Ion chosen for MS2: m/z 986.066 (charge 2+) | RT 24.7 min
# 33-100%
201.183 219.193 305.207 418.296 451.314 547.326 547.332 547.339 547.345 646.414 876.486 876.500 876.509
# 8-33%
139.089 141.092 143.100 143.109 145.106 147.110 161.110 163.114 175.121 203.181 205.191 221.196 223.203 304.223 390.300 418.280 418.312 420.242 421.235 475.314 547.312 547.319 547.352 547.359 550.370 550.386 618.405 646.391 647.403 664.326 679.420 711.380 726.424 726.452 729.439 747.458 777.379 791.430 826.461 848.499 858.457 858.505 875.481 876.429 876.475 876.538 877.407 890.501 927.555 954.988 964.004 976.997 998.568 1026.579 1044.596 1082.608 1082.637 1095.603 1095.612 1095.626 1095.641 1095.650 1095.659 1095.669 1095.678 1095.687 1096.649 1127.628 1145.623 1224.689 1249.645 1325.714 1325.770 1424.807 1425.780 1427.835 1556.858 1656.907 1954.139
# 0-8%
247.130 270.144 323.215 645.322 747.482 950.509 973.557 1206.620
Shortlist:
#1 (itraq8)-IEVTEPATFEVK(itraq8) (prob. 0.99)
PTMs: an iTRAQ 8-plex tag on the N-terminus and an iTRAQ 8-plex tag on K12
Formula: C76[13C]14H147N19[15N]2O27
Matched intensity: 33%
Bond coverage: 11 of 11
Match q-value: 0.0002
Source protein: Single-stranded DNA binding protein Ssb-like OB fold domain-containing protein (Ahy_B08g093437, A0A444Y629)
Position in protein: 112-123
Species: Arachis hypogaea
Measured neutral mass: 1970.117 Da
Order not fixed by the main ion series: none
Peak identities: 418.296 [b1] | 451.314 [y1] | 876.500 [b5] | 646.414 [b3] | 547.339 [b2] | 550.386 [y2] | 747.458 [b4] | 1224.689 [y8] | 1145.623 [b8] | 1325.714 [y9] | 390.300 [a1] | 1127.628 [b8-H2O] | 679.420 [y3] | 729.439 [b4-H2O] | 1095.641 [y7] | 1044.596 [b7] | 618.405 [a3] | 927.555 [y5] | 1424.807 [y10] | 1026.579 [b7-H2O] | 998.568 [y6] | 973.557 [b6] | 645.322 [internal PATFEV] | 270.144 [internal PAT]

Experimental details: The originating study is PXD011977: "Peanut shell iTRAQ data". Sample from Arachis hypogaea. The sample: run type: fraction series; material: shell; extract: high-pH reversed-phase peptide fraction; itraq channels: mixed treatment conditions. The proteins had been digested by trypsin. Measured on TripleTOF 5600.